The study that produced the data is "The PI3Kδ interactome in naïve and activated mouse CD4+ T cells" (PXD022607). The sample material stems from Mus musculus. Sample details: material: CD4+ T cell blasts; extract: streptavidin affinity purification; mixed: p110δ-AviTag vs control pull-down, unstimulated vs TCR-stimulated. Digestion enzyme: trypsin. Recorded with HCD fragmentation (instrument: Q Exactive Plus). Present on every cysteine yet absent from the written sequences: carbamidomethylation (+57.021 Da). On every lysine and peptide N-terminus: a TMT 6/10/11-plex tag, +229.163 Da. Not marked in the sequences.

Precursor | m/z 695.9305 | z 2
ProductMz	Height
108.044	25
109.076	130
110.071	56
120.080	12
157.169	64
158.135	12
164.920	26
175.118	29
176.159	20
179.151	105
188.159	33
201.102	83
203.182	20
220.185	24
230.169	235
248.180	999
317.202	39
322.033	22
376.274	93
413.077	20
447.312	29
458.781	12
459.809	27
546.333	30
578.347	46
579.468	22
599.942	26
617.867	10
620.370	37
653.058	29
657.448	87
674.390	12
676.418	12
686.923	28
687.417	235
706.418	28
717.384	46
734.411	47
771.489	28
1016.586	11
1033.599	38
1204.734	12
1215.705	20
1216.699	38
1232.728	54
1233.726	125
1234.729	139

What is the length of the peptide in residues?
8 residues.

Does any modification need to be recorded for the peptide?
Modifications to report: none.

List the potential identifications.
  SFRNPLAK (firm)

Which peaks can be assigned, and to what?
120.08 = immonium F, 230.17 = whole tag, 317.20 = b1, 376.27 = y1, 447.31 = y2, 620.37 = b3, 657.45 = y4, 686.92 = p-H2O^2, 687.42 = p-NH3^2, 706.42 = a4, 717.38 = b4-NH3, 734.41 = b4, 771.49 = y5

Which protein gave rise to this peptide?
Alpha-enolase (Eno1, P17182), residues 427 to 434.

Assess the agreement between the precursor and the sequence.
Referenced to the computed m/z of 695.9322, the error is -2.4 ppm.

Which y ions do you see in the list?
y1, y2, y4 and y5.